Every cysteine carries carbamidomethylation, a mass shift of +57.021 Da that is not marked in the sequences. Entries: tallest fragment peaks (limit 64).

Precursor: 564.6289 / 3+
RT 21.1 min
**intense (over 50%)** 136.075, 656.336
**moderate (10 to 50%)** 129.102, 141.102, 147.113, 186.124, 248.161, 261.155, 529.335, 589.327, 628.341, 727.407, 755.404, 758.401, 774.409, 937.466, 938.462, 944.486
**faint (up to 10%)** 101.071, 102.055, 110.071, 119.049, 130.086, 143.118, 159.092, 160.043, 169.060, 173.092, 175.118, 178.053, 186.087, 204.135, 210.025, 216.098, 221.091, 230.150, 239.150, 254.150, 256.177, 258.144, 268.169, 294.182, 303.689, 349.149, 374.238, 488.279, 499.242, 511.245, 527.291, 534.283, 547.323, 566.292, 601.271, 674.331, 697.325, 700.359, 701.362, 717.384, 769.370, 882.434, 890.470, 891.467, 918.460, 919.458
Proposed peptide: VRPSSEVYGQTNIGGK (0.99)
Modifications: none; Theoretical neutral mass: 1690.8638 Da; Matched intensity: 70%; Bonds covered: 12 of 15; Observed mass: 1690.865 Da
Assigned peaks:
147.113: y1
204.135: y2
261.155: y3
374.238: y4
488.279: y5
589.327: y6
717.384: y7
774.409: y8
937.466: y9
256.177: b2
527.291: b5
656.336: b6
755.404: b7
918.460: b8
129.102: y1-H2O
130.086: y1-NH3
186.124: y2-H2O
700.359: y7-NH3
919.458: y9-H2O
239.150: b2-NH3
628.341: a6
727.407: a7
890.470: a8
186.087: internal-GQ
216.098: internal-TN
221.091: internal-YG
349.149: internal-YGQ
101.071: imm(Q)
102.055: imm(E)
136.075: imm(Y)
891.467: a8 isotope
938.462: y9 isotope

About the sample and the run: The digesting enzyme was trypsin. Mass spectrometer: Q Exactive.